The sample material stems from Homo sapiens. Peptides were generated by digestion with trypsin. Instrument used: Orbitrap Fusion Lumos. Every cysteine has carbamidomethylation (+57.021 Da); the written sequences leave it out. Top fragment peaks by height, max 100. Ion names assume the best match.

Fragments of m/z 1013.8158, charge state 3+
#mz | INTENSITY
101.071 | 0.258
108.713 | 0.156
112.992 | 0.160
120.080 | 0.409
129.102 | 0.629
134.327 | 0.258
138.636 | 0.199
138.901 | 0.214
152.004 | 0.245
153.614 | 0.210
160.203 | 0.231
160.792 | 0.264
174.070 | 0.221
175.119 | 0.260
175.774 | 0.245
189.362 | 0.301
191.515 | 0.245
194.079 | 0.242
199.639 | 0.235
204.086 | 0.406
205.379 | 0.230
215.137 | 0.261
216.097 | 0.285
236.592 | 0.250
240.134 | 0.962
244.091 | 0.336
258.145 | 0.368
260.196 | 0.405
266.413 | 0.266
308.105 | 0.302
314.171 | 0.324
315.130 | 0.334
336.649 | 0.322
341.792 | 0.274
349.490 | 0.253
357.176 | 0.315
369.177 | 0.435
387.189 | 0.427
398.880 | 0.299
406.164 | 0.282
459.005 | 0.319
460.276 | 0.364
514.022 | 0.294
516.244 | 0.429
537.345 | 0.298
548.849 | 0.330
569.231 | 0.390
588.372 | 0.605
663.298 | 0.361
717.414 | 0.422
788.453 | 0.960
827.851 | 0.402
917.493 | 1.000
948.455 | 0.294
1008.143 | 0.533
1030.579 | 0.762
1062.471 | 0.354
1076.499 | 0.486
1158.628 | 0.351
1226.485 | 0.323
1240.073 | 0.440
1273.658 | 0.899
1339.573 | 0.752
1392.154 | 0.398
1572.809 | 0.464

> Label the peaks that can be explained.
260.196 = y2 +LK, 460.276 = y4 +AE, 588.372 = y5 +K, 717.414 = y6 +E, 788.453 = y7 +A, 917.493 = y8 +E, 1030.579 = y9 +L, 1158.628 = y10 +Q, 1273.658 = y11 +D, 1572.809 = y14 +ADI, 258.145 = b2 +EK, 387.189 = b3 +E, 663.298 = b5 +FE, 1226.485 = b10, 1339.573 = b11 +L, 129.102 = y1-H2O, 240.134 = b2-H2O, 369.177 = b3-H2O, 516.244 = b4-H2O, 1008.143 = parent-NH3 3+, 216.097 = DQ-CO internal, 244.091 = DQ internal, 314.171 = LEA internal, 315.130 = QAD internal, 357.176 = IDQ internal, 406.164 = EFE internal, 101.071 = imm(Q), 120.080 = imm(F)

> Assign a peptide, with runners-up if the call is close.
EKEFEETM(ox)DALQADIDQLEAEKAELK, probability 0.99

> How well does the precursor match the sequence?
The error is -0.7 ppm relative to the theoretical m/z of 1013.8165.